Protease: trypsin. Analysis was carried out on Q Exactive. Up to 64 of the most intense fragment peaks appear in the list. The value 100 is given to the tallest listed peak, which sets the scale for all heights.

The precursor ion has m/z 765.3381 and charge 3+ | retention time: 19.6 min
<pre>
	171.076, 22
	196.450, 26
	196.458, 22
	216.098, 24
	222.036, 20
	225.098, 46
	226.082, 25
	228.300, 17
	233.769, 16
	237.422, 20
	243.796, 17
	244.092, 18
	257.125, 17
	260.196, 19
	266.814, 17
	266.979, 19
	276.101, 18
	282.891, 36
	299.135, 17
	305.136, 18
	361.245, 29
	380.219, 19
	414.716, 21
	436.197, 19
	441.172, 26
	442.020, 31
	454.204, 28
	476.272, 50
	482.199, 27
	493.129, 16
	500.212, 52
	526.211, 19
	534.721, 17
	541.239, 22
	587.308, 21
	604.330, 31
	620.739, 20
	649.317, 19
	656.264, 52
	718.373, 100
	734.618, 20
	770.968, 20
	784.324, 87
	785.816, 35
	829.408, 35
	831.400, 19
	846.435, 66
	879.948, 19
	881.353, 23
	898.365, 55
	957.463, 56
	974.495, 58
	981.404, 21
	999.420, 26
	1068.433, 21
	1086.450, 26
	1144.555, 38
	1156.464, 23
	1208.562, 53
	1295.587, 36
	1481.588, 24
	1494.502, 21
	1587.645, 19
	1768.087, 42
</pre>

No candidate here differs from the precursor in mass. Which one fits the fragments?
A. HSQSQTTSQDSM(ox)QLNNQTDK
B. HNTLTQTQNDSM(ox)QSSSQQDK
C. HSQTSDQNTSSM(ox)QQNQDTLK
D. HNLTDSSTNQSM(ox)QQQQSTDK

C
A count of matched b and y ions gives 1 for A, 1 for B, 18 for C and 0 for D.

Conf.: confident
What each peak is:
  216.098 SQ internal
  225.098 b(2)
  244.092 DQ internal
  257.125 QQ internal
  260.196 y(2)
  276.101 M(ox)Q internal
  361.245 y(3)
  414.716 y(7)-H2O++
  436.197 b(4)-H2O
  441.172 b(8)-NH3++
  454.204 b(4)
  476.272 y(4)
  500.212 b(9)++
  534.721 b(10)-H2O++
  541.239 b(5)
  587.308 y(5)-NH3
  604.330 y(5)
  656.264 b(6)
  718.373 y(6)
  784.324 b(7)
  829.408 y(7)-NH3
  846.435 y(7)
  898.365 b(8)
  957.463 y(8)-NH3
  974.495 y(8)
  981.404 b(9)-H2O
  999.420 b(9)
  1068.433 b(10)-H2O
  1086.450 b(10)
  1144.555 y(10)-CH4SO
  1156.464 b(11)-NH3
  1208.562 y(10)
  1295.587 y(11)